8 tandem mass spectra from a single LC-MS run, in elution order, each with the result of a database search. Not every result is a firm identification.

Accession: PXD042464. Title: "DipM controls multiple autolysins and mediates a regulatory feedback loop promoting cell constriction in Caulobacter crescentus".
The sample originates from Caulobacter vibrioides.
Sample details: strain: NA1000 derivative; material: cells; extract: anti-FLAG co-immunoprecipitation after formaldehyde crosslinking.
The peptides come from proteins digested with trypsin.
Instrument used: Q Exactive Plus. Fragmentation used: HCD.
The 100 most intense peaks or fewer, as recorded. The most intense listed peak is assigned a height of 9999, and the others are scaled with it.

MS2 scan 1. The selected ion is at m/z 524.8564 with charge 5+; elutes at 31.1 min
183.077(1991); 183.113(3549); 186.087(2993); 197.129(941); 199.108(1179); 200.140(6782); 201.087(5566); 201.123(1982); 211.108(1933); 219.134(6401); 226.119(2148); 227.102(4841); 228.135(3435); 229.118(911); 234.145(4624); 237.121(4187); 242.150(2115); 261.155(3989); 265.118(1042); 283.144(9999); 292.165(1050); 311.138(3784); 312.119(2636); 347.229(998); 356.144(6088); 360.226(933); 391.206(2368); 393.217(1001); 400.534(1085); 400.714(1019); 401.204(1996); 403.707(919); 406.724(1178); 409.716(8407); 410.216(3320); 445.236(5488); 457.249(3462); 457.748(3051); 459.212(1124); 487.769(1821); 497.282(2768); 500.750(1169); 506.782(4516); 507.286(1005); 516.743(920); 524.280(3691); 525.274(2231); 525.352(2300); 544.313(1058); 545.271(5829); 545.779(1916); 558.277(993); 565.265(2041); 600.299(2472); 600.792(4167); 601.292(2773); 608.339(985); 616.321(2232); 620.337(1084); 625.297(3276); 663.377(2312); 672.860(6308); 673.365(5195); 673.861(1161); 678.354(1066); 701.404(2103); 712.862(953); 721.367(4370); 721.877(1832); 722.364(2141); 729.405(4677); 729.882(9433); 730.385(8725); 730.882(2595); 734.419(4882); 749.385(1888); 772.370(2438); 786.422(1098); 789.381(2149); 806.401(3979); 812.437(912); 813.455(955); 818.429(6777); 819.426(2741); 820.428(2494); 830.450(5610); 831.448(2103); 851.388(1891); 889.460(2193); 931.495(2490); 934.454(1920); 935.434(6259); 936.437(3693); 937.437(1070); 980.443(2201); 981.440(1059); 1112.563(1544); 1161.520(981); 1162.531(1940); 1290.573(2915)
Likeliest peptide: FYFKGEYPEEIQAEAPSHHVNK - 99%
Interpreted peaks: a2 (283.144), y7^2 (409.716), y7 (818.429), b7 (935.434), int(PEE) (356.144), y10^2 (545.271), y8^2 (445.236), y6 (721.367), y11-17^2 (600.792), y2 (261.155), b2 (311.138), b7 M+1 (936.437), y7^2 M+1 (410.216), b10 (1290.573), y11-17^2 M+1 (601.292), y4 (497.282), y7 M+1 (819.426), y7 M+2 (820.428), y11-18^2 (600.299), b6 (772.370), y17-18^2 (980.443), y8 (889.460), y6 M+1 (722.364), y7-17^2 (401.204), y9-18^2 (500.750), b7-18^2 (459.212), b7 M+2 (937.437), y7-18^2 (400.714), int(PSHHV) (558.277), b9 (1161.520), y3 (360.226), b8^2 (516.743)

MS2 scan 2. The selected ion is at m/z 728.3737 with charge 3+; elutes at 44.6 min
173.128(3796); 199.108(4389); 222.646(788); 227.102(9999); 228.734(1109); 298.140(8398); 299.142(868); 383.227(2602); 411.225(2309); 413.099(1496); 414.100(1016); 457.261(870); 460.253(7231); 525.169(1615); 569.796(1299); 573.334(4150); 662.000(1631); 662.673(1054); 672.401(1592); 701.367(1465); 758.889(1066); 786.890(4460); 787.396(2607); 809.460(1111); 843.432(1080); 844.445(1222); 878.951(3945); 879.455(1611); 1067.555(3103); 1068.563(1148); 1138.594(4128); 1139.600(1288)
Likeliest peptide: VTPEAIGDYVAGSNHVLPTSR - 90%
Interpreted peaks: int(PE) (227.102), int(PEA) (298.140), y4 (460.253), y15^2 (786.890), int(TP) (199.108), y5 (573.334), y11 (1138.594), y17^2 (878.951), a2 (173.128), y10 (1067.555), y15^2 M+1 (787.396), int(PEAI) (411.225), y17^2 M+1 (879.455), y6 (672.401), y11^2 (569.796), y11 M+1 (1139.600), y10 M+1 (1068.563), y7 (809.460), y16^2 (843.432), int(PEA) M+1 (299.142)

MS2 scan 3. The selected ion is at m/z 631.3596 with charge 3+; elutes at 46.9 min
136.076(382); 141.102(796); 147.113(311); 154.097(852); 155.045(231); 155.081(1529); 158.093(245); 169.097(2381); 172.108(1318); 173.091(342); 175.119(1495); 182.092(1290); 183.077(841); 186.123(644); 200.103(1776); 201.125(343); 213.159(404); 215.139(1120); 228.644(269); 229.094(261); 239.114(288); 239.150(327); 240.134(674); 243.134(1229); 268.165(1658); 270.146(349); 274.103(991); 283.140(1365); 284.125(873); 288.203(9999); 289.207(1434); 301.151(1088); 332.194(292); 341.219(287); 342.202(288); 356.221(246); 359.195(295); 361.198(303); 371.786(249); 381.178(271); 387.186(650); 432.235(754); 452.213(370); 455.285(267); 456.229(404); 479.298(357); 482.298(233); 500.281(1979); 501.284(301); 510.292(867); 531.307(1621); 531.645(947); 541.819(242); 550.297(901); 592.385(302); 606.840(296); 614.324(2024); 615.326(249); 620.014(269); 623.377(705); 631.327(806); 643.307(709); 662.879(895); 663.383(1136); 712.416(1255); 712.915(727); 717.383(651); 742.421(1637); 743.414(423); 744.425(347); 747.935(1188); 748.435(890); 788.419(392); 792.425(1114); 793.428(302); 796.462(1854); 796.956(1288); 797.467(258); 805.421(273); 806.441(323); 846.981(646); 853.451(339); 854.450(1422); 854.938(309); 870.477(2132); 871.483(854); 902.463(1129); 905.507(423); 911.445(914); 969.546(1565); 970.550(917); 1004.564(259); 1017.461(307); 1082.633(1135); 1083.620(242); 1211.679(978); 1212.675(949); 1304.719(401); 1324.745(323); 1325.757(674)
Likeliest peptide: QATPAVLELVQKNPDIR - 99%
Interpreted peaks: y2 (288.203), int(PA) (169.097), y7 (870.477), y5 (614.324), y4 (500.281), y14^2 (796.462), b2 (200.103), int(PAV) (268.165), y6 (742.421), y14^3 (531.307), y8 (969.546), int(AT-18) (155.081), y1 (175.119), y2 M+1 (289.207), b3-18 (283.140), a2 (172.108), b2-18 (182.092), y12^2 (712.416), int(LE) (243.134), y13^2 (747.935), b7-18 (663.383), y9 (1082.633), int(LE-28) (215.139), b8-18 (792.425), b3 (301.151), y10 (1211.679), y10 M+1 (1212.675), y14^3 M+1 (531.645), y8 M+1 (970.550), b6-18 (550.297), y11^2 (662.879), y13^2 M+1 (748.435), b3-17 (284.125), int(PAVLE) (510.292), y7 M+1 (871.483), b2-17 (183.077), int(PA-28) (141.102), y12^2 M+1 (712.915), int(PAVLEL) (623.377), y15^2 (846.981), b9-18 (905.507), int(VL) (213.159), b5-17 (452.213), int(ATP) (270.146), int(AT) (173.091), y7-17 (853.451), y11 (1324.745), b8-18 M+1 (793.428), y4 M+1 (501.284), int(VLE) (342.202), int(LVQ) (341.219), b4-17 (381.178), int(VLEL) (455.285), b10-18 (1004.564), y5 M+1 (615.326), y1-17 (158.093), y9^2 (541.819)

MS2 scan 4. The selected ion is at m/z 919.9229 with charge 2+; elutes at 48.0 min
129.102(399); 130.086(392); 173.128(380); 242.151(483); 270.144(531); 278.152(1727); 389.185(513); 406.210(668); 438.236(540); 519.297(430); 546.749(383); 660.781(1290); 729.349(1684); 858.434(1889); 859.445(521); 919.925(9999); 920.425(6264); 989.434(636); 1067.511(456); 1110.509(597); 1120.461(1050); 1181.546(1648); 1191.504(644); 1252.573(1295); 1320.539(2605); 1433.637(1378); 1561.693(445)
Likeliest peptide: ATDRVADEMMAELQMK - 90%
Interpreted peaks: precursor^2 (919.925), precursor^2 M+1 (920.425), b12 (1320.539), y2 (278.152), b7 (729.349), b13 (1433.637), b12^2 (660.781), b10 (1120.461), y3 (406.210), b11 (1191.504), b9 (989.434), y9 (1110.509), y3-17 (389.185), int(LQ) (242.151), b14 (1561.693), y4 (519.297), y1-18 (129.102), y1-17 (130.086), y9-18^2 (546.749)

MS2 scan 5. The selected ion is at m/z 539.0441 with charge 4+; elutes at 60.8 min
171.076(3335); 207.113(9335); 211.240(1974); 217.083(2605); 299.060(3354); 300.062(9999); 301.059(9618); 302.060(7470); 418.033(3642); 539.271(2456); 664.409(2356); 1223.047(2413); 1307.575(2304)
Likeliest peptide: TDSFVQILKDNDLFELKK - 60%
Interpreted peaks: b2 (217.083), y5 (664.409)

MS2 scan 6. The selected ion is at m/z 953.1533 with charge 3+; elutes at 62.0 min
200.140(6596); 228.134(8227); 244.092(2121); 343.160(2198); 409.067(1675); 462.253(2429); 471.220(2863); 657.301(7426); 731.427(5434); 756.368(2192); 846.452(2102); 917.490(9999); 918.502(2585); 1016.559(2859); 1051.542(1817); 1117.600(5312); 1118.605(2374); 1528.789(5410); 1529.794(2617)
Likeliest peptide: NLDQWVTAADKSPAGWTVADGVITVDK - 90%
Interpreted peaks: y9 (917.490), b2 (228.134), b5 (657.301), a2 (200.140), y7 (731.427), y15 (1528.789), y11 (1117.600), b4 (471.220), y10 (1016.559), y15 M+1 (1529.794), y4 (462.253), y11 M+1 (1118.605), b3 (343.160), b6 (756.368), int(DQ) (244.092), y8 (846.452), y21^2 (1051.542)

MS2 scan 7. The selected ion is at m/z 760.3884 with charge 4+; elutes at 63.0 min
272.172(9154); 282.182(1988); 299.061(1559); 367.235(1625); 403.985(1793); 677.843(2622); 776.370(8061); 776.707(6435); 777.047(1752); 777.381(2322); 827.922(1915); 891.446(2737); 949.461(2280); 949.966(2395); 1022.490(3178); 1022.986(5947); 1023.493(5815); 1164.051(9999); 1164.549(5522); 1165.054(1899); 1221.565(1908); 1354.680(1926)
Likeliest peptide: LAVTVIDPWFDEALNPEEKYHAVEPR - 60%
Interpreted peaks: y19^2 (1164.051), y2 (272.172), y19^3 (776.370), y19^3 M+1 (776.707), y17^2 M+1 (1022.986), y17^2 M+2 (1023.493), y19^2 M+1 (1164.549), y17^2 (1022.490), y15^2 (891.446), y11^2 (677.843), y19^3 M+3 (777.381), y11 (1354.680), y20^2 (1221.565), y19^2 M+2 (1165.054), y19^3 M+2 (777.047), b4-18 (367.235)

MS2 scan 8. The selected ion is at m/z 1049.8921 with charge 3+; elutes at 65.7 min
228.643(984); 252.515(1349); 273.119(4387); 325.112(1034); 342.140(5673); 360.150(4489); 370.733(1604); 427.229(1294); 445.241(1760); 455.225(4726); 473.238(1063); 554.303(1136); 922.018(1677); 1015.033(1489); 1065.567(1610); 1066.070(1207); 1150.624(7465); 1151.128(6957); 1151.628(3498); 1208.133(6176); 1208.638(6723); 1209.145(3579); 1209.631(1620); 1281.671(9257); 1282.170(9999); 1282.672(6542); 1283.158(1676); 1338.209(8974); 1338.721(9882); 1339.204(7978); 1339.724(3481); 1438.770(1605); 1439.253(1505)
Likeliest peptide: SGQSILFDGLTGEQFKRPVTVGYIYMLK - 90%
Interpreted peaks: y22^2 M+1 (1282.170), y23^2 M+1 (1338.721), y22^2 (1281.671), y23^2 (1338.209), y20^2 (1150.624), y20^2 M+1 (1151.128), y21^2 M+1 (1208.638), y22^2 M+2 (1282.672), y21^2 (1208.133), b4-18 (342.140), b5-18 (455.225), b4 (360.150), b3 (273.119), y21^2 M+2 (1209.145), y20^2 M+2 (1151.628), a5 (445.241), y15^2 (922.018), y18^2 (1065.567), y17^2 (1015.033), y18^2 M+1 (1066.070), y4 (554.303), b5 (473.238)